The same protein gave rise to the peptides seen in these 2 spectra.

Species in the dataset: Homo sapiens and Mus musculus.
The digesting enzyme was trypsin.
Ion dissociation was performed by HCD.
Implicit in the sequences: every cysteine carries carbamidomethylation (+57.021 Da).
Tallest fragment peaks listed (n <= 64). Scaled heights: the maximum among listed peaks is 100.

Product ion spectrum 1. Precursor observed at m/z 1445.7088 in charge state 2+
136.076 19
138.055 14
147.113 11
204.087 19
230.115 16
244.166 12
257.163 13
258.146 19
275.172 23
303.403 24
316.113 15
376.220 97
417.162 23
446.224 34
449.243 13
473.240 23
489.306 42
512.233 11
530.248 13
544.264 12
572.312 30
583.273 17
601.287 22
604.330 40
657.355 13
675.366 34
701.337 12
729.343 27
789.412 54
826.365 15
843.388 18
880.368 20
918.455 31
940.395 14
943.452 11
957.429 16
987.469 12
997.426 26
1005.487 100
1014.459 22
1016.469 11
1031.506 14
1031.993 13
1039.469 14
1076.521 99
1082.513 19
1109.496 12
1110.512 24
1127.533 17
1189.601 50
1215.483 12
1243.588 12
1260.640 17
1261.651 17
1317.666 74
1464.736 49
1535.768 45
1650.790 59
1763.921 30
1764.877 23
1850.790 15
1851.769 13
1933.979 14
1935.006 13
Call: LATDEAQNNGLIDAFGALASENADITQK, probability 99%
Assignments:
147.113	y1
275.172	y2
376.220	y3
489.306	y4
604.330	y5
675.366	y6
789.412	y7
918.455	y8
1005.487	y9
1076.521	y10
1189.601	y11
1260.640	y12
1317.666	y13
1464.736	y14
1535.768	y15
1650.790	y16
1933.979	y19
530.248	b5
601.287	b6
729.343	b7
843.388	b8
957.429	b9
1014.459	b10
1127.533	b11
257.163	y2-H2O
258.146	y2-NH3
657.355	y6-H2O
987.469	y9-H2O
512.233	b5-H2O
583.273	b6-H2O
826.365	b8-NH3
940.395	b9-NH3
997.426	b10-NH3
1110.512	b11-NH3
230.115	int(TQ)
316.113	int(DEA)
417.162	int(ATDE)
1261.651	y12 iso1

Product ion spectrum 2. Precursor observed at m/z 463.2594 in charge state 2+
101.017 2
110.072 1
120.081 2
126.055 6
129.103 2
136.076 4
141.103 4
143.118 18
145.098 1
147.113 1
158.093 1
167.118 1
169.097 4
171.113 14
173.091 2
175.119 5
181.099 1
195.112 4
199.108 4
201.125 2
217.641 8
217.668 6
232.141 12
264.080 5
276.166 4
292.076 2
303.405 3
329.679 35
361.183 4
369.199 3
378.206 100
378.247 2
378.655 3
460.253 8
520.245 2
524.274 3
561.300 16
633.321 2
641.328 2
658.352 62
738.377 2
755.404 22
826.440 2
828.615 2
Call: VAPPTVEGR, probability 99%
Assignments:
175.119	y1
232.141	y2
361.183	y3
460.253	y4
561.300	y5
658.352	y6
329.679	y6 2+
755.404	y7
378.206	y7 2+
826.440	y8
171.113	b2
158.093	y1-NH3
641.328	y6-NH3
738.377	y7-NH3
369.199	y7-H2O 2+
143.118	a2
141.103	int(AP-CO)
167.118	int(PP-CO)
169.097	int(AP)
181.099	int(PT-H2O)
195.112	int(PP)
199.108	int(PT)
201.125	int(TV)
524.274	int(PPTVE)

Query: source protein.
Calcium-activated chloride channel regulator 4A (Clca4a, Q6Q473, Mus musculus).

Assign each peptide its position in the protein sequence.
VAPPTVEGR (106-114), LATDEAQNNGLIDAFGALASENADITQK (460-487).

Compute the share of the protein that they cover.
4%, that is 37 of 924 residues.